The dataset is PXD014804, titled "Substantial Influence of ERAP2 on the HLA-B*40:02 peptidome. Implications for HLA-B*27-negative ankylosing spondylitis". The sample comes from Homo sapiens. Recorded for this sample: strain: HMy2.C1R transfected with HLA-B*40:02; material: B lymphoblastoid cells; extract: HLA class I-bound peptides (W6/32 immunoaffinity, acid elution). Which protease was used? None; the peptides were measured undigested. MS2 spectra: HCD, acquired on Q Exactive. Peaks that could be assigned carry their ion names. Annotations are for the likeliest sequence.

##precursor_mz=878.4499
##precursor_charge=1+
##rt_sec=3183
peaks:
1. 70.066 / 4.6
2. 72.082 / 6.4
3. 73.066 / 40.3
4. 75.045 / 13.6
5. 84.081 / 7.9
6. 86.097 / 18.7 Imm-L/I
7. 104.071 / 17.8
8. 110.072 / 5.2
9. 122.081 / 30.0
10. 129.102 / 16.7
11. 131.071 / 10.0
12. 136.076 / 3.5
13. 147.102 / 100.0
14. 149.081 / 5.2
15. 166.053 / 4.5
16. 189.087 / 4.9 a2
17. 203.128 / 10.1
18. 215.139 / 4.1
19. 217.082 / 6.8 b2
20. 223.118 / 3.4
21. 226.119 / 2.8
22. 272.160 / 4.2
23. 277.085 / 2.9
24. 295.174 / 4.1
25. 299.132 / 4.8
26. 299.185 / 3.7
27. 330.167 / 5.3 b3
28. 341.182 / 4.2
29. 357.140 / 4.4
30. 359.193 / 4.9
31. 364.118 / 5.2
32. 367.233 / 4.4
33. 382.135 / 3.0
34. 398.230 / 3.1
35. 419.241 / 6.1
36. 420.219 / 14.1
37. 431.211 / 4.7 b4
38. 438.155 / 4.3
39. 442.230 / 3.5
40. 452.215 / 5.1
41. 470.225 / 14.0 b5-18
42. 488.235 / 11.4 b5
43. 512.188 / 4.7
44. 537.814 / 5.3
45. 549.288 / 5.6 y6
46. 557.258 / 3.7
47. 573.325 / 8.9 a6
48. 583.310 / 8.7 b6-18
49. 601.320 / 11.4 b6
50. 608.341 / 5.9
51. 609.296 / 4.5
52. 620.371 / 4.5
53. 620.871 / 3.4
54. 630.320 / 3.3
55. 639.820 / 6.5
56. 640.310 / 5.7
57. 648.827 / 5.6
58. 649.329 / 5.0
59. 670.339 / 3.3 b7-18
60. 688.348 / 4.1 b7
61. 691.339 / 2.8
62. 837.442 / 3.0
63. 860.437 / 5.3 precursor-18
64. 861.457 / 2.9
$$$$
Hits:
  SEITGLSTA (confidence 0.99)
Precursor mass error: +3.8 ppm
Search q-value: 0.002
Order taken from the database: S1-E2, T8-A9